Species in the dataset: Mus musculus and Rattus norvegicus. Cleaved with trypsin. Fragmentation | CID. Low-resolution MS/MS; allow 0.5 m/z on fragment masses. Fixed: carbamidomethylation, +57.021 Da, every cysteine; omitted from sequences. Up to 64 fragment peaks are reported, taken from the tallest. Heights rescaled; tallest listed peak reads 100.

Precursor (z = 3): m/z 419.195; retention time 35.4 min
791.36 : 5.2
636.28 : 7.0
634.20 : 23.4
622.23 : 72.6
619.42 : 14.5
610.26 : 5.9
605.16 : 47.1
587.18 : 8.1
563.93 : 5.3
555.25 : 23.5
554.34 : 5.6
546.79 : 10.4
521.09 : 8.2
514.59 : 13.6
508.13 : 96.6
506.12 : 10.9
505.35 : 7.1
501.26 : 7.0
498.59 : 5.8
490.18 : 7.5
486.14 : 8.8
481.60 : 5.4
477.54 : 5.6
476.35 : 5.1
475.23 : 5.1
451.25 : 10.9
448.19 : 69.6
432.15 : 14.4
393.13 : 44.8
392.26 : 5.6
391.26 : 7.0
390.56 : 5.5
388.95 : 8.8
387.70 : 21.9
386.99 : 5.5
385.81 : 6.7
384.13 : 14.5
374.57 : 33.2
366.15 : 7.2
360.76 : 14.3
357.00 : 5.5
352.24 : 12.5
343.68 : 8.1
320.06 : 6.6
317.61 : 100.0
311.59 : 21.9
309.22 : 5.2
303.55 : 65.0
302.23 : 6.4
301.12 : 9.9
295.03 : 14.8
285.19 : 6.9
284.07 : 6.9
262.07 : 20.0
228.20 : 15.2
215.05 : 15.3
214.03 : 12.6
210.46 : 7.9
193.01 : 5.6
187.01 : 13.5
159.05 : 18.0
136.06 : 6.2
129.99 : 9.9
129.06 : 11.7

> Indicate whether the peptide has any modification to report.
The answer is no.

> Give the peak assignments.
262.07 = y2, 393.13 = y3, 508.13 = y4, 622.23 = y5, 311.59 = y5++, 486.14 = y7++, 514.59 = y8++, 228.20 = b2, 285.19 = b3, 448.19 = b4, 634.20 = b5, 317.61 = b5++, 374.57 = b6++, 432.15 = b7++, 129.06 = y1-H2O, 490.18 = y4-H2O, 555.25 = b9++ or y9-H2O++, 136.06 = imm Y, 159.05 = imm W

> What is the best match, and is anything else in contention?
#1 KVGYWNDMDK, 99%

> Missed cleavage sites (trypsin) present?
1 left uncut: after K1.

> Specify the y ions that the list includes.
y2, y3, y4, y5, y7 and y8.

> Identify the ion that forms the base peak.
The signal at m/z 317.61 corresponds to b5++, namely the first 5 residues (KVGYW), charge 2+.